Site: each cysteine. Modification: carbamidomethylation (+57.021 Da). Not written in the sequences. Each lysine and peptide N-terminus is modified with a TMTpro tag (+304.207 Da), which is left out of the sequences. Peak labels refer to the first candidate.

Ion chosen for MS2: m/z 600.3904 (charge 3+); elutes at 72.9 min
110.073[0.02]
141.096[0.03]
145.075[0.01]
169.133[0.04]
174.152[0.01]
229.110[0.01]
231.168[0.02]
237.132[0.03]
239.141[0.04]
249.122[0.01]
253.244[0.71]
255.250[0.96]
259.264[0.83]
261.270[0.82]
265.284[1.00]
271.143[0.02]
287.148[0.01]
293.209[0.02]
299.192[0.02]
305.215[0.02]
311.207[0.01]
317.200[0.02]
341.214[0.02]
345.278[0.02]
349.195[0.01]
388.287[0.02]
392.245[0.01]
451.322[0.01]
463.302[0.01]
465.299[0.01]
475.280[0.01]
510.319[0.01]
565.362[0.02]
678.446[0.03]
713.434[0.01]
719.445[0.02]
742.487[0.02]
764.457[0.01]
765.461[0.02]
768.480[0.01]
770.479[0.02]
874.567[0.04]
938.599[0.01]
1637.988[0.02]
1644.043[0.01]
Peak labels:
451.322 → y1
565.362 → y2
678.446 → y3
874.567 → y5
392.245 → b1
463.302 → b3^2
475.280 → b2-18
465.299 → a2
305.215 → tag ion
Assignment: STKPVLNK - 0.80

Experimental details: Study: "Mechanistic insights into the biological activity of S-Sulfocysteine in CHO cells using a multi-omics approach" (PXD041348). Taxon: Cricetulus griseus. Sample conditions: run type: fraction series; strain: CHO-K1 GS; material: cells; extract: tryptic peptides, high pH reversed-phase fraction; fraction: fraction 4. Digestion of the proteins employed trypsin. These spectra were measured on timsTOF Pro.